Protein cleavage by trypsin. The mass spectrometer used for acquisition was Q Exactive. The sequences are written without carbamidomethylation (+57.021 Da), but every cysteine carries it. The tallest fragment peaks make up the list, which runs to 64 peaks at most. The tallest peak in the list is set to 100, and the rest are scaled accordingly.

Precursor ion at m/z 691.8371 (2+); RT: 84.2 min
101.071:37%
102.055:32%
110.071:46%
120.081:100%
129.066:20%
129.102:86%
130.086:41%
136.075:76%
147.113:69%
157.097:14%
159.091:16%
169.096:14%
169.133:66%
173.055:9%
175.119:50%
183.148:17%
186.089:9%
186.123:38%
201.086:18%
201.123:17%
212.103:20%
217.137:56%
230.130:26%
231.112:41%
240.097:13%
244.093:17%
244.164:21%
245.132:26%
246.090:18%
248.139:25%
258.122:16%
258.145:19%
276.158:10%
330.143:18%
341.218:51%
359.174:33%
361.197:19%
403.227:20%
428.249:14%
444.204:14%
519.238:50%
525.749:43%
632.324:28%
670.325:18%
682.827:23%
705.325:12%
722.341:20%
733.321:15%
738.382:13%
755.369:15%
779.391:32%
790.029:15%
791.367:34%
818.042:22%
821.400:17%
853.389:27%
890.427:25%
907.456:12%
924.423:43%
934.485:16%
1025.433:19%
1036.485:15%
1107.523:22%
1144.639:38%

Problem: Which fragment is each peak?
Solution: [(120.081, "immonium F"), (129.102, "y1-18"), (147.113, "y1"), (519.238, "y4"), (130.086, "y1-17"), (101.071, "a1"), (779.391, "y6"), (102.055, "immonium E"), (632.324, "y5"), (890.427, "y7-17"), (248.139, "a2"), (682.827, "parent-18^2"), (1107.523, "b9"), (258.145, "y2-18"), (330.143, "b3-17"), (258.122, "b2-18"), (1036.485, "y8"), (733.321, "b6-18"), (907.456, "y7"), (276.158, "y2")]

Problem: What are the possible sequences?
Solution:
1. QFAEQFLNEEK	90%

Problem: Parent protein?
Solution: RDH12 (MEDL_14970, A0A8S3QZS5), residues 194 to 204; number of other genes with the same peptide: 1.

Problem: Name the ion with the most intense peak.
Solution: That's immonium F at m/z 120.081, in other words the immonium ion of phenylalanine.

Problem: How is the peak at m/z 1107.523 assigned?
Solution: m/z 1107.523 corresponds to b9, i.e. the first 9 residues (QFAEQFLNE), charge 1+.

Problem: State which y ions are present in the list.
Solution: y1, y2, y4, y5, y6, y7 and y8.